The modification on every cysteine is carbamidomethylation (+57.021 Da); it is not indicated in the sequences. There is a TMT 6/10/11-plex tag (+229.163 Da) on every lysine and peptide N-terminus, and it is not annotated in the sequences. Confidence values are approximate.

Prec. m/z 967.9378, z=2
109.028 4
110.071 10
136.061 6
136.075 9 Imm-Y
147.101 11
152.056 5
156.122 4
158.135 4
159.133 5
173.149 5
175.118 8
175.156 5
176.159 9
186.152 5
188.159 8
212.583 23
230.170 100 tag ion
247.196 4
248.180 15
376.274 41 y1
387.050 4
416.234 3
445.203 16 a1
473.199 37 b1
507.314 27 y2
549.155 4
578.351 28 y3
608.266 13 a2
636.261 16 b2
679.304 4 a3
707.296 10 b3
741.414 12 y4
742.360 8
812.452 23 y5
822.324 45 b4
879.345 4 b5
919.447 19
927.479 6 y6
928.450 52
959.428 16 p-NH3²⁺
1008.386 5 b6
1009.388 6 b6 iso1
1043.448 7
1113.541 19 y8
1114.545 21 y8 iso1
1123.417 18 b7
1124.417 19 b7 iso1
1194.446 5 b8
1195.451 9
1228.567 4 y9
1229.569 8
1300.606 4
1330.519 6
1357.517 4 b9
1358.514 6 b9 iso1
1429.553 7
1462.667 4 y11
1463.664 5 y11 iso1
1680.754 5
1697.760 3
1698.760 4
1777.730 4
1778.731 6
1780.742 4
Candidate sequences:
1. Y(+79.97)YADGEDAYAMK [0.98]
Calculated monoisotopic mass: 1933.8575 Da
Error: +1.8 ppm
Share of listed intensity explained: 64%
Measured neutral mass: 1933.861 Da
Order taken from the database: none

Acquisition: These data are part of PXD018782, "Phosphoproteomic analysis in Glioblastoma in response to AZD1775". This sample is of Homo sapiens origin. Recorded for this sample: strain: patient-derived xenograft line GBM12; material: glioblastoma xenograft tumour tissue; health: glioblastoma; method: TMT10plex labelling. Protein cleavage by trypsin. Method used for fragmentation: HCD.